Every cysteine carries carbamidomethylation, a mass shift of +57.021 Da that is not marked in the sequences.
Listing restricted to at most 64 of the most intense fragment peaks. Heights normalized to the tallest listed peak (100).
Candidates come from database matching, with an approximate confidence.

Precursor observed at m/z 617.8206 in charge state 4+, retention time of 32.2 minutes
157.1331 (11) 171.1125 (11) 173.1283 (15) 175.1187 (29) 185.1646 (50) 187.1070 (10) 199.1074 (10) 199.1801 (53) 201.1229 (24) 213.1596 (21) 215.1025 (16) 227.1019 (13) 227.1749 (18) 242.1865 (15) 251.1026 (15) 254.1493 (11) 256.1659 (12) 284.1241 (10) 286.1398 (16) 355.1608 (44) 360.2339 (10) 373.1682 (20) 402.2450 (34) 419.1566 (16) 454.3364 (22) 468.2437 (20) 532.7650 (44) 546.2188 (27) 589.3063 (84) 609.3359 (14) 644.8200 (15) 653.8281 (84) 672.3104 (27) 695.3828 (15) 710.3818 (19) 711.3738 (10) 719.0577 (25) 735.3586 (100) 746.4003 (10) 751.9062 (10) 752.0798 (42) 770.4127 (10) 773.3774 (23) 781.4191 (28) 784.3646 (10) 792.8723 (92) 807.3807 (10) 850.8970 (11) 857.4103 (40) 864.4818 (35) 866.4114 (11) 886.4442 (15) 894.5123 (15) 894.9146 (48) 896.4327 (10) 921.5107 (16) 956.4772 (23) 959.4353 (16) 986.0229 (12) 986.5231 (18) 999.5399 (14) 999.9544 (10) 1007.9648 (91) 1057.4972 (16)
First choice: IIKVPEGFDYELYNRNDINR
Estimated confidence: 99%
PTMs: none; Precursor neutral mass: 2467.253 Da; Order taken from the database: Y13-D17, I18-N19
Identified fragments:
m/z 175.1187: y1
m/z 199.1074: int PE-CO
m/z 199.1801: a2
m/z 227.1019: int PE
m/z 227.1749: b2
m/z 242.1865: int IK
m/z 284.1241: int PEG
m/z 402.2450: y3
m/z 454.3364: b4
m/z 532.7650: y8++
m/z 546.2188: int PEGFD
m/z 589.3063: y9++
m/z 644.8200: y10-H2O++
m/z 653.8281: y10++
m/z 672.3104: y16+++
m/z 735.3586: y11++
m/z 784.3646: y12-NH3++
m/z 792.8723: y12++
m/z 866.4114: y13++
m/z 894.9146: y14++
m/z 959.4353: y15++
m/z 999.5399: b9
m/z 1007.9648: y16++
m/z 1057.4972: y17++

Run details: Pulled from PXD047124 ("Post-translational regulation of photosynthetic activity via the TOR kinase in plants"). The sample was prepared from Nicotiana benthamiana. The study asks how TOR kinase regulates the chloroplast ppGpp synthase RSH3. Proteomic runs in Nicotiana benthamiana leaves test proximity labelling of proteins by TurboID-LST8 against a TurboID-YFP control (with or without co-expressed RSH3-GFP, 30 min or 2 h biotin). They also map phosphosites on immunoprecipitated RSH3 N-terminal region-GFP after TOR inhibition with AZD-8055 or a mock control. Conditions of this sample: material: leaf; treatment: vehicle (DMSO). Protease used: trypsin. Fragmentation was carried out by HCD, with Q Exactive as the instrument.